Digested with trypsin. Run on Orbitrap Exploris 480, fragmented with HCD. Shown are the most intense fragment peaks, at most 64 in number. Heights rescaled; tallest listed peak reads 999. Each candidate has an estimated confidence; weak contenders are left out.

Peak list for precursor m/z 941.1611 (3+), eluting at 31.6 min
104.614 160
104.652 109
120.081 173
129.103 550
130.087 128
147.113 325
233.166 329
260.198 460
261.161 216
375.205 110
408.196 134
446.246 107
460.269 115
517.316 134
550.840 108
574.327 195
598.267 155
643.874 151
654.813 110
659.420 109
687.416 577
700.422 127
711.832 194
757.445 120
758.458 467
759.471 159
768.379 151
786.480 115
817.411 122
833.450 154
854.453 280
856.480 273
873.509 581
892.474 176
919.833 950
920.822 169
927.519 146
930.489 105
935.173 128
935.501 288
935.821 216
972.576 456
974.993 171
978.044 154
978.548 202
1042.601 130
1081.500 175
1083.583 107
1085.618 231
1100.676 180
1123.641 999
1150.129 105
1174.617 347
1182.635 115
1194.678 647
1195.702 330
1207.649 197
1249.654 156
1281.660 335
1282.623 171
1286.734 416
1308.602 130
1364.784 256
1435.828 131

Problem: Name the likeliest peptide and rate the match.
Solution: FLM(ox)DESKDVNINIGEKVSVLNAEIK
P(correct): 99%
Runners-up: -

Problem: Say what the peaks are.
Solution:
147.113,y1
260.198,y2
460.269,y4
574.327,y5
687.416,y6
786.480,y7
873.509,y8
972.576,y9
1100.676,y10
550.840,y10++
1286.734,y12
643.874,y12++
700.422,y13++
757.445,y14++
978.044,y18++
1085.618,y20++
1150.129,y21++
1207.649,y22++
854.453,y23+++
261.161,b2
408.196,b3
1081.500,b9
598.267,b10++
1308.602,b11
654.813,b11++
711.832,b12++
768.379,b13++
974.993,b17++
1281.660,b23++
129.103,y1-H2O
130.087,y1-NH3
856.480,y8-NH3
233.166,a2
919.833,precursor-CH4SO+++
935.173,precursor-H2O+++
935.501,precursor-NH3+++
120.081,immonium F
978.548,y18++ isotope
Probable second peptide in the scan: VKFAAGIAPVAPVIGDDLK, 2+, precursor 941.05. Ions: b5 517.316, b8 758.458, y9 927.519, y11 1123.641, y12 1194.678, y14 1364.784, y15 1435.828